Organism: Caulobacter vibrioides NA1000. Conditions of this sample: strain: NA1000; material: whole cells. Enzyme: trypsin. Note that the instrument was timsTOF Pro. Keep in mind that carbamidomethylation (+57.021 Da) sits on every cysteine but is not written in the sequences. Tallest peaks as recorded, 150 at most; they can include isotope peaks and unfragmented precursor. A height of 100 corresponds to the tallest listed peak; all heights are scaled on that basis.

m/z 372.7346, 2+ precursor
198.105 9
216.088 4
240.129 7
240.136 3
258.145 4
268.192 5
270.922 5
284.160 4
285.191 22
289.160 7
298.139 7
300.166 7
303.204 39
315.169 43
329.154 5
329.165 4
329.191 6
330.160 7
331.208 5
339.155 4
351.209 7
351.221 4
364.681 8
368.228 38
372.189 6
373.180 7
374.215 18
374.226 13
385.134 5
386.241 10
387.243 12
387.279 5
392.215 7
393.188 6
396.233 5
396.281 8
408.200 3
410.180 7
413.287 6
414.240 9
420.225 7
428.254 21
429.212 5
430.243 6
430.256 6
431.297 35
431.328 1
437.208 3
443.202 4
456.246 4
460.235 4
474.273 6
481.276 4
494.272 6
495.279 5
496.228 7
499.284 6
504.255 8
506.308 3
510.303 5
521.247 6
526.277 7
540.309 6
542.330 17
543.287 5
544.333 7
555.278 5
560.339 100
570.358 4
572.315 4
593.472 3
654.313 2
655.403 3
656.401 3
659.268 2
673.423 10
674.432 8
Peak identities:
303.204	y3 +GVK
431.297	y4 +K
560.339	y5 +E
673.423	y6 +I
499.284	b5
285.191	y3-H2O
413.287	y4-H2O
542.330	y5-H2O
656.401	y6-NH3
481.276	b5-H2O
674.432	y6 13C
Candidate sequences:
* AIEKGVK (prob. 99%)
Mods: none | Elemental formula: C33H61N9O10 | Calculated mass: 743.4541 Da | Mass error: +0.7 ppm | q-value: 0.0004 | Source protein: Large ribosomal subunit protein uL18 (rplR, B8H4F0) | Position in protein: 81-87 | Taxon: Caulobacter vibrioides | Residues whose order the peaks leave open: V6-K7